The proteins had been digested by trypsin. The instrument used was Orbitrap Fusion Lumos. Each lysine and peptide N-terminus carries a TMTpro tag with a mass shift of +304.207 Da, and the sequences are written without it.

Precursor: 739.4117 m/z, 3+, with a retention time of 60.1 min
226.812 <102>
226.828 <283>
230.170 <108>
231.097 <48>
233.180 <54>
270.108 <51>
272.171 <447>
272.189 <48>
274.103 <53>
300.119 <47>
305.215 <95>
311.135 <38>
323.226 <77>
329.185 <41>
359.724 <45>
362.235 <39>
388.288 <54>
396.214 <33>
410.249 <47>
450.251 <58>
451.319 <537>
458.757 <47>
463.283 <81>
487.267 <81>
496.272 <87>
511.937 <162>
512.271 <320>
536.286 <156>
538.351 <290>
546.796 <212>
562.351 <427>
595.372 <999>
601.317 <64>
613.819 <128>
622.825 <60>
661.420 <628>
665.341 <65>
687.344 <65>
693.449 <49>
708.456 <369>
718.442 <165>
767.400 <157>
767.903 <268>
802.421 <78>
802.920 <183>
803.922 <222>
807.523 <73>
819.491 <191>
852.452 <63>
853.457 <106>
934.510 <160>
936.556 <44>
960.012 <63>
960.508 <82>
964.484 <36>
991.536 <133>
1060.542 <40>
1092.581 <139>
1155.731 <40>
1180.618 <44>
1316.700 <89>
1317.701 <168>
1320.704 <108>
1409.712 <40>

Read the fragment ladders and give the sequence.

Precursor m/z 739.4117 at 3+ works out to 2215.213 Da neutral mass.

Starting from water plus a proton (19.018), the y series reads from the C-terminus:
y1 451.319: +432.301 = K(+304.21)
y2 538.351: +87.032 = S
y3 595.372: +57.021 = G
y4 708.456: +113.084 = L/I
y5 807.523: +99.067 = V
Going from the last y ion to the whole peptide (MH+): 1408.70 = a stretch that the mass alone does not identify

We read the b series from the N-terminus, starting from a proton (1.007):
b1 362.235: +361.228 = G with the terminal +304.21
b2 463.283: +101.048 = T
b3 562.351: +99.068 = V
b4 661.420: +99.069 = V
b5 718.442: +57.022 = G
b6 819.491: +101.049 = T
b7 934.510: +115.019 = D
b8 991.536: +57.026 = G
b9 1092.581: +101.045 = T
b? 1409.712: +317.131 = a mass that would fit M + W

Putting the steps together: GTVVGTDGT[gap 317.131]VLGSK. This is not a full sequence. Each L may be isoleucine.

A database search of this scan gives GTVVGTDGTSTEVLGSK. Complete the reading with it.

317.131: STE, 317.122 by calculation
The peptide's calculated mass is 2215.219 Da.

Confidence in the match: firm, 99%
Interpreted peaks: 451.32 = y1; 538.35 = y2; 595.37 = y3; 708.46 = y4; 807.52 = y5; 362.24 = b1; 463.28 = b2; 562.35 = b3; 661.42 = b4; 718.44 = b5; 819.49 = b6; 934.51 = b7; 991.54 = b8; 1092.58 = b9; 1409.71 = b12; 231.10 = TE internal; 274.10 = GTD internal; 305.22 = cleaved tag